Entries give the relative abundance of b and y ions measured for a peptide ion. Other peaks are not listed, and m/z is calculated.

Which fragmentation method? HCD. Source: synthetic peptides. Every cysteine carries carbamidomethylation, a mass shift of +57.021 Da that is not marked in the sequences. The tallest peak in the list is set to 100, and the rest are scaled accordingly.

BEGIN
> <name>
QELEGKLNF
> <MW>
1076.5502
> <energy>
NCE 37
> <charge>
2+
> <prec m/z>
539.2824
m/z          rel. int.    annotation
--------------------------------------
166.086      84           y1
258.108      58           b2
280.129      45           y2
371.193      19           b3
393.213      16           y3
456.743      26           b8++
500.235      3            b4
521.308      17           y4
578.330      100          y5
707.372      48           y6
820.456      22           y7
949.499      2            y8
END

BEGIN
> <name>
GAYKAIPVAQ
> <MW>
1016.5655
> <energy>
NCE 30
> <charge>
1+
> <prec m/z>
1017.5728
m/z          rel. int.    annotation
--------------------------------------
147.076      2            y1
218.114      12           y2
292.129      8            b3
414.235      43           y4
420.224      18           b4
491.261      87           b5
527.319      11           y5
604.345      100          b6
701.398      4            b7
726.451      2            y7
800.466      8            b8
871.504      11           b9
889.514      2            y8
END

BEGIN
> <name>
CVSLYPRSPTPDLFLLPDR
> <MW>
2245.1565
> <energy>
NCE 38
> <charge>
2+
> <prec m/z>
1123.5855
m/z          rel. int.    annotation
--------------------------------------
175.119      100          y1
260.106      40           b2
347.138      52           b3
387.199      41           y3
460.222      10           b4
500.283      15           y4
613.367      8            y5
623.286      7            b5
687.330      3            b12++
743.872      3            b13++
760.435      8            y6
812.446      15           y14++
873.519      98           y7
876.440      10           b7
893.978      7            y15++
963.472      8            b8
1085.599     18           y9
1161.572     12           b10
1186.647     2            y10
1283.699     25           y11
1370.731     14           y12
1373.652     52           b12
1486.736     2            b13
1633.804     3            b14
1859.972     2            b16
END

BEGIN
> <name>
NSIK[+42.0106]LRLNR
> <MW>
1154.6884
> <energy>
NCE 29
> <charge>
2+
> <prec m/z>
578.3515
m/z          rel. int.    annotation
--------------------------------------
175.119      100          y1
202.082      47           b2
289.162      9            y2
315.166      33           b3
402.246      32           y3
477.814      31           y7++
485.272      27           b4
521.330      22           y8++
671.431      6            y5
754.457      11           b6
867.541      8            b7
981.584      90           b8
END